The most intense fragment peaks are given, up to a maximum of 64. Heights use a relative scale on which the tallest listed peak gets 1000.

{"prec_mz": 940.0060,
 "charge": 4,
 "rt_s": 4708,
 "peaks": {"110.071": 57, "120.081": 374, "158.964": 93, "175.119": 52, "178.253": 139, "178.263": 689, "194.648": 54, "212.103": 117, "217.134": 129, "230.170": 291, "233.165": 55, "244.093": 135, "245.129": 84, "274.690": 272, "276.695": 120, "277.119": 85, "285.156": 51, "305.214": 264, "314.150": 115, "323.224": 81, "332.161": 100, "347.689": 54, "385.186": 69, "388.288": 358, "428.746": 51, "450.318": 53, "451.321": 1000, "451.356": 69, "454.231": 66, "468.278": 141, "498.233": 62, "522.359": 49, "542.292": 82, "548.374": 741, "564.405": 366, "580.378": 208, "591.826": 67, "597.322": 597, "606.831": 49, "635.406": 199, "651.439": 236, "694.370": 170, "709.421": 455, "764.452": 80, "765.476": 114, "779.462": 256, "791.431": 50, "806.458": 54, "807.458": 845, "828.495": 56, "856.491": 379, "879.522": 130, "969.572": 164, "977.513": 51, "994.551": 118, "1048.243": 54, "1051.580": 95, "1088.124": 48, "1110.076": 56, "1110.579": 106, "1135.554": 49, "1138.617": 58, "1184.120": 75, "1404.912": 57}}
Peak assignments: 451.321 -> y1, 564.405 -> y2, 651.439 -> y3, 765.476 -> y4, 879.522 -> y5, 994.551 -> y6, 580.378 -> b2, 709.421 -> b3, 856.491 -> b4, 428.746 -> b4^2, 969.572 -> b5, 606.831 -> b7^2, 1110.076 -> b14^2, 828.495 -> a4, 285.156 -> internal LGN, 120.081 -> immonium F, 305.214 -> cleaved tag, 1110.579 -> b14^2 M+1
Interpretation: K(+304.21)FEFIQDESGGDK(+304.21)EFLGNLDNNSLK(+304.21)
Assignment confidence: more likely than not
Lower-ranked matches: (+304.21)-KFEFIQDESGGDK(+304.21)EFLGNLDNNSLK(+304.21), less likely

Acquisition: Taxonomy: Mus musculus. Sample details: material: heart. For digestion, trypsin was used. MS2 spectra: HCD, acquired on Orbitrap Fusion Lumos.